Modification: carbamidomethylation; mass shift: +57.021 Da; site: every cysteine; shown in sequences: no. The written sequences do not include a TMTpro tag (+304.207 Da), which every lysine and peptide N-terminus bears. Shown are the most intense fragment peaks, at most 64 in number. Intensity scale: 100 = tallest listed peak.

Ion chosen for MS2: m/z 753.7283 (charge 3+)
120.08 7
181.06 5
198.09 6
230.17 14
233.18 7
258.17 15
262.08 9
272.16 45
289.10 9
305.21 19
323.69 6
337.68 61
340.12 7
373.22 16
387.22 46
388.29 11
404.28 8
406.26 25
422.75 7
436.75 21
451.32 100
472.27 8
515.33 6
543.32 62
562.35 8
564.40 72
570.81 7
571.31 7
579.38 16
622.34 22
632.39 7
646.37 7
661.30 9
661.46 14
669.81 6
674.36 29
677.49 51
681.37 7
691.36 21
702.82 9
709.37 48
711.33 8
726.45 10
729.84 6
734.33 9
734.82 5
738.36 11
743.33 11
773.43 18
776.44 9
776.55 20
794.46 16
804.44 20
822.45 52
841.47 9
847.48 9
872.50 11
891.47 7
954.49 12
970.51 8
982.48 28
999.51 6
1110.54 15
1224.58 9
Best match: THMVVANTMEDFQK (confidence 99%)
Chemical formula: C86[13C]14H161N21[15N]4O29S2
Intensity explained: 45%
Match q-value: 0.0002
Neutral mass: 2258.163 Da
Peak identities: y1 at 451.32; y2 at 579.38; y3 at 726.45; y4 at 841.47; y5 at 970.51; b1 at 406.26; b2 at 543.32; b2^2 at 272.16; b3 at 674.36; b3^2 at 337.68; b4 at 773.43; b4^2 at 387.22; b5 at 872.50; b5^2 at 436.75; b6^2 at 472.27; y2-17 at 562.35; b8-18^2 at 570.81; a2 at 515.33; a3 at 646.37; Imm-F at 120.08; intact tag at 305.21; b8-18^2+i at 571.31
Another precursor seems to contribute: VLDSGAPIK (2+, m/z 754.47): y2 at 564.40; b3 at 632.39; y3 at 661.46; b5 at 776.44; b6 at 847.48

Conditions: Organism(s): Homo sapiens. Sample conditions: strain: SK-N-BE(2)C; material: cells; medium: DMEM with 10% fetal bovine serum; mixed conditions: Regorafenib vs DMSO vehicle, DHODH shRNA knockdown vs LacZ control; fraction: fraction 7. The peptides result from digestion with trypsin. The spectra come from Orbitrap Fusion Lumos, and fragmentation was by HCD.